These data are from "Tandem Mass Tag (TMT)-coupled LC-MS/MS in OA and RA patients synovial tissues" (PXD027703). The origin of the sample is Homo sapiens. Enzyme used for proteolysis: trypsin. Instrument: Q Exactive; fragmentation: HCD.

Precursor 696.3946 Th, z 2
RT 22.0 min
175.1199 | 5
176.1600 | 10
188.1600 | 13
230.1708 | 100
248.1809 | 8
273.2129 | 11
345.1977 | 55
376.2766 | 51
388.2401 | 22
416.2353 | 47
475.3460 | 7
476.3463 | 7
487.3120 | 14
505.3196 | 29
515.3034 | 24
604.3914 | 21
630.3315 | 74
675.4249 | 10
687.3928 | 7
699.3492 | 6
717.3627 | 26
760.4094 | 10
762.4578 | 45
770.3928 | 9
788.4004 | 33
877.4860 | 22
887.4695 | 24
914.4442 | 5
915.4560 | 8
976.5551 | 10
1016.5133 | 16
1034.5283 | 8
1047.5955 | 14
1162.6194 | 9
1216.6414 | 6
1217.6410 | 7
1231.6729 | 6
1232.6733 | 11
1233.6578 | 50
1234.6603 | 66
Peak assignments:
376.28	y1
505.32	y2
604.39	y3
675.42	y4
762.46	y5
877.49	y6
976.56	y7
1047.60	y8
345.20	b1
416.24	b2
515.30	b3
630.33	b4
717.36	b5
788.40	b6
887.47	b7
1016.51	b8
699.35	b5-H2O
770.39	b6-H2O
388.24	a2
487.31	a3
760.41	a6
687.39	p-H2O++
230.17	whole tag
Candidates:
1. [+229.1629]-DAVDSAVEK[+229.1629]	0.99
Modifications: a TMT 6/10/11-plex tag on the N-terminus and a TMT 6/10/11-plex tag on K9; Chemical formula: C54[13C]8H104N12[15N]2O21; Explained intensity: 74%; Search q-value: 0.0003; From protein: Stromelysin-1 (MMP3, P08254); Protein positions: 128-136; Measured neutral mass: 1390.775 Da; Order taken from the database: none